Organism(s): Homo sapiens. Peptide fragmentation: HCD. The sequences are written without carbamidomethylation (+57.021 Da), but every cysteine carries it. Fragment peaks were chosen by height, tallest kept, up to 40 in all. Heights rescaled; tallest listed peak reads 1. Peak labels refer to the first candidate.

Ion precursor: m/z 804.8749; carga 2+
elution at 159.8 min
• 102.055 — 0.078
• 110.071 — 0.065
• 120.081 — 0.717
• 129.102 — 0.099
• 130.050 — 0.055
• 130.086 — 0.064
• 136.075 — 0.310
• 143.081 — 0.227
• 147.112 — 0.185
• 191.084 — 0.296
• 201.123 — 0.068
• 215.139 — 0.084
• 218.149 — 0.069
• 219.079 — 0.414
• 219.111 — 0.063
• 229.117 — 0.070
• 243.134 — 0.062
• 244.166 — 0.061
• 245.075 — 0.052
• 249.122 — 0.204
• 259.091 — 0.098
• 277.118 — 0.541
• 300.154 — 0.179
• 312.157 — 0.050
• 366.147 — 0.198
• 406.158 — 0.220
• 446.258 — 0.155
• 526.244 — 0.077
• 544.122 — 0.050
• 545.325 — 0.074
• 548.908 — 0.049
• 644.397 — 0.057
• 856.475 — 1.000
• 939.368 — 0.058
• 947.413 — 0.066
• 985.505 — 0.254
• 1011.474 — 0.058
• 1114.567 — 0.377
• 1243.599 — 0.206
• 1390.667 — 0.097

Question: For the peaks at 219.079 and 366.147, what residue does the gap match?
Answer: The interval measures 147.068 and matches phenylalanine (F), residue mass 147.068.

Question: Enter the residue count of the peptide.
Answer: Residues: 14.

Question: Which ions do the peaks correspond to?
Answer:
* 147.112 = y1
* 218.149 = y2
* 446.258 = y4
* 545.325 = y5
* 644.397 = y6
* 856.475 = y8
* 1114.567 = y10
* 1243.599 = y11
* 1390.667 = y12
* 219.079 = b2
* 366.147 = b3
* 129.102 = y1-H2O
* 130.086 = y1-NH3
* 201.123 = y2-NH3
* 191.084 = a2
* 229.117 = internal-DL
* 249.122 = internal-FE-CO
* 259.091 = internal-EE
* 277.118 = internal-FE
* 300.154 = internal-DLA
* 406.158 = internal-FEE
* 102.055 = Imm-E
* 120.081 = Imm-F

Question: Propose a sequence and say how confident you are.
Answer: SMFEEEPDVVDLAK [very high, 99%]

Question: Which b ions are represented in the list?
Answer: b2 and b3.

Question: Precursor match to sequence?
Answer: The mass error is -2.3 ppm, as the calculated m/z is 804.8767.

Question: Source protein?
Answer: Leucyl-cystinyl aminopeptidase (LNPEP, Q9UIQ6), residues 19 to 32.

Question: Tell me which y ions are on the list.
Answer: y1, y2, y4, y5, y6, y8, y10, y11 and y12.